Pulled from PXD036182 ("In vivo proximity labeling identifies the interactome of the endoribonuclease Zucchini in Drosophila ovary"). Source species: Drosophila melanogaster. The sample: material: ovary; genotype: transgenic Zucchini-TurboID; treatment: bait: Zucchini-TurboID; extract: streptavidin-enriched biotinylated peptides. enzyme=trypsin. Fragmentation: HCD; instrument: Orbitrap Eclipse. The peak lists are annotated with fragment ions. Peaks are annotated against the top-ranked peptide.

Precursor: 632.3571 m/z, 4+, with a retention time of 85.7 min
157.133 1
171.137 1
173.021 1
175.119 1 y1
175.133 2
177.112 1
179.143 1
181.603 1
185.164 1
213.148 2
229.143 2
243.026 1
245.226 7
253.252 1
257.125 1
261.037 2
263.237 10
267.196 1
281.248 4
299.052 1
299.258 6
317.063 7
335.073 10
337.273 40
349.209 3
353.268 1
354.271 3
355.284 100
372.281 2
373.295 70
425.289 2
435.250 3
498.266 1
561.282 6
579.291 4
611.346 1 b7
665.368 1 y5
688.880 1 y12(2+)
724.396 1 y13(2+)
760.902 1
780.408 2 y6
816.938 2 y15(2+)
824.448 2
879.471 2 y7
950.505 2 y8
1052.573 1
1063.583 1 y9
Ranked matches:
- IGIAGQALGIGQAALELAVDYAQKR (90%)
Chemical formula: C112H188N32O34 | Calculated mass: 2525.3966 Da | Matched intensity: 4% | Backbone bonds with an ion: 10 of 24 | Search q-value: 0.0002 | From protein: Short-chain specific acyl-CoA dehydrogenase, mitochondrial (Arc42, Q9VDT1) | Location: 266-290 | Protein's organism: Drosophila melanogaster | Order not shown by the fragments: I1-A7, L8-I10, G11-Q12, A14-E16, Y21-K24